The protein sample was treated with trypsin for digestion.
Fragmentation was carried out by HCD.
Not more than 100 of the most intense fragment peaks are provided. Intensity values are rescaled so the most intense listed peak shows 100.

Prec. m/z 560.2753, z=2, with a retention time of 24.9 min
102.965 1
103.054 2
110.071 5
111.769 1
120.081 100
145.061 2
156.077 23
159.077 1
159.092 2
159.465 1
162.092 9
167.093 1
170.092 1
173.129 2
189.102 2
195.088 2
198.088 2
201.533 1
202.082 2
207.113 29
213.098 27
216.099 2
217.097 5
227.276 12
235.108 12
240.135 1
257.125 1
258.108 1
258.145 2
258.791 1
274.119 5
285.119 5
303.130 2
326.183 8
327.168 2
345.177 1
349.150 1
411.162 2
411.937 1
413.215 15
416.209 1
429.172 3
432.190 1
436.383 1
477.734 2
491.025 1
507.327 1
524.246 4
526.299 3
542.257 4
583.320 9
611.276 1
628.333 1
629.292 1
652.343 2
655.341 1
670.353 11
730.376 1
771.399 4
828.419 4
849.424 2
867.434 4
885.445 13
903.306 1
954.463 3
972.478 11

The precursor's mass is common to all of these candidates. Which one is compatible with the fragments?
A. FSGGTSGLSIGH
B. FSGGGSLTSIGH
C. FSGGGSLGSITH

Option A.

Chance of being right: 0.99
Ion assignments: {"Imm-H": 110.071, "Imm-F": 120.081, "internal SG": 145.061, "y1": 156.077, "internal GT": 159.077, "y2-H2O": 195.088, "internal GGT-H2O": 198.088, "internal SGG": 202.082, "a2": 207.113, "y2": 213.098, "internal GGT": 216.099, "b2-H2O": 217.097, "b2": 235.108, "internal SGL-H2O": 240.135, "internal SGL": 258.145, "b3-H2O": 274.119, "internal SGGT": 303.130, "y3": 326.183, "internal SGLS": 345.177, "b4": 349.150, "y4": 413.215, "b5-H2O": 432.190, "y11-H2O^2": 477.734, "y5": 526.299, "y6": 583.320, "y7-H2O": 652.343, "y7": 670.353, "y8": 771.399, "y9": 828.419, "y10-H2O": 867.434, "y10": 885.445, "y11-H2O": 954.463, "y11": 972.478}